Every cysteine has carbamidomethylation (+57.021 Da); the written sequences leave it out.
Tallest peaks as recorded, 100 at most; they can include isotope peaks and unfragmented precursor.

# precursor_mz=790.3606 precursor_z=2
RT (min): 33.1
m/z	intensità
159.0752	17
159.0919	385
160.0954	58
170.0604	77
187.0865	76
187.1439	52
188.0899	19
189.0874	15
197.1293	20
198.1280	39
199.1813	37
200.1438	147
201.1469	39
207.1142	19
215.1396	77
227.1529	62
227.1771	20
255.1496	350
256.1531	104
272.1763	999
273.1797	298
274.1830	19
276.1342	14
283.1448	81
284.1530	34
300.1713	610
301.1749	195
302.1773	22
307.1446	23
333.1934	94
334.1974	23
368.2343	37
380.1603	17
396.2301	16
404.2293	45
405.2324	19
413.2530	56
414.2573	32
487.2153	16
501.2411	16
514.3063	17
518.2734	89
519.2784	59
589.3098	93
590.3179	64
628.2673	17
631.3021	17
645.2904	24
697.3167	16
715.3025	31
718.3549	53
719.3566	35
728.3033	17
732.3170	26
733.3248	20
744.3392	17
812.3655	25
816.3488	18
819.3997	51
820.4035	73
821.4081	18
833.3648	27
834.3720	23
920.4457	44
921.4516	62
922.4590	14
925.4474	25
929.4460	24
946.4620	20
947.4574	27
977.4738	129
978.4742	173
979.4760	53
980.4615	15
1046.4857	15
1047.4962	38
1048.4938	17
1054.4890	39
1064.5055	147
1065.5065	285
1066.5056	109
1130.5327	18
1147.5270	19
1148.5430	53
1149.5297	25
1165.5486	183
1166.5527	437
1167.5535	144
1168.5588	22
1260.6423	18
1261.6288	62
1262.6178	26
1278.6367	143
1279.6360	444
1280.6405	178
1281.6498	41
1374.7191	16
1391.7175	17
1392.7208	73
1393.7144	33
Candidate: YSFQEIDNYLCK, fairly high
Modified residues: only the fixed ones
Monoisotopic mass: 1578.7024 Da
Order not shown by the fragments: Y1-Q4, D7-L10, C11-K12
Peaks accounted for:
307.1446  y2
380.1603  b3-H2O
812.3655  y6
925.4474  y7
1054.4890  y8

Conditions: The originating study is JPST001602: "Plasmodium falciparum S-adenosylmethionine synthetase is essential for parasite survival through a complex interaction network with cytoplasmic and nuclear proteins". Sample details: organism: Plasmodium falciparum; strain: NF54; extract: streptavidin pull-down of biotinylated proteins; method: nanoLC-MS/MS Orbitrap Exploris 480 DDA positive mode. The proteins underwent trypsin digestion. The data were collected using HCD fragmentation.